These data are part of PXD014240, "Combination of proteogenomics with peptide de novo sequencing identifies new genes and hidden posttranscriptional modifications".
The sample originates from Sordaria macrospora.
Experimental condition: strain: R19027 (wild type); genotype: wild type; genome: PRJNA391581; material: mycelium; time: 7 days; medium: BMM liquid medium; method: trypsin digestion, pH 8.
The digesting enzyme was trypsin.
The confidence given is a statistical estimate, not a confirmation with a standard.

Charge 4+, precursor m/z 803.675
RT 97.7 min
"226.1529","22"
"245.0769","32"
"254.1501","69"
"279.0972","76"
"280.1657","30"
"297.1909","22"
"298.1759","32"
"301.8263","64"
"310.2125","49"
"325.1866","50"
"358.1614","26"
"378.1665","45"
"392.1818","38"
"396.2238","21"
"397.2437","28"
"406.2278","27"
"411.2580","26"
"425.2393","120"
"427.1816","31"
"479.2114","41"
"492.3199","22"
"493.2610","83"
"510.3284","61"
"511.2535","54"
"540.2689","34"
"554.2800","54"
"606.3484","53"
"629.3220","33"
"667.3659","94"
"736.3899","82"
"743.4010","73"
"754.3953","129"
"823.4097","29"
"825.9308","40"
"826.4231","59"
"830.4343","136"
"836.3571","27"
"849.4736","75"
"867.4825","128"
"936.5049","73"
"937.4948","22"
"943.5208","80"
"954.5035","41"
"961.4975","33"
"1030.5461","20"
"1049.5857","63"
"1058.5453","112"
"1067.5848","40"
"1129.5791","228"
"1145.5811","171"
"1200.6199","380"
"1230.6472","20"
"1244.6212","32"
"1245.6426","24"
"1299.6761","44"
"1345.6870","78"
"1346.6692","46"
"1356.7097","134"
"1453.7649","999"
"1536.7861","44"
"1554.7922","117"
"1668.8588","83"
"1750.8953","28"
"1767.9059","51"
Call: LSPLVDELSLYDVVNTPGVAADLSHISSTAK
Probability correct: 99%
Formula: C142H231N35O49; Bonds covered: 24 of 30; Protein: Malate dehydrogenase (SMACR_07106, A0A8S8ZPP0); Protein positions: 23-53; Taxon: Sordaria macrospora
Ions assigned: internal-DE 245.0769 | internal-PGV 254.1501 | internal-YD 279.0972 | b3-H2O 280.1657 | b3 298.1759 | internal-PLV 310.2125 | internal-PGVA 325.1866 | internal-DEL 358.1614 | internal-YDV 378.1665 | internal-LYD 392.1818 | internal-PGVAA 396.2238 | internal-SPLV 397.2437 | y4 406.2278 | b4 411.2580 | internal-PLVD 425.2393 | internal-SLYD 479.2114 | b5-H2O 492.3199 | y5 493.2610 | b5 510.3284 | internal-PGVAAD 511.2535 | internal-PLVDE 554.2800 | y6 606.3484 | internal-PLVDEL 667.3659 | b7-H2O 736.3899 | y7 743.4010 | b7 754.3953 | y17-H2O^2 825.9308 | y17-NH3^2 826.4231 | y8 830.4343 | b8-H2O 849.4736 | b8 867.4825 | b9-H2O 936.5049 | y9 943.5208 | b9 954.5035 | b10-H2O 1049.5857 | y10 1058.5453 | b10 1067.5848 | y11 1129.5791 | y12 1200.6199 | b11 1230.6472 | y13 1299.6761 | b12 1345.6870 | y14 1356.7097 | y15 1453.7649 | y16-H2O 1536.7861 | y16 1554.7922 | y17 1668.8588 | y18-NH3 1750.8953 | y18 1767.9059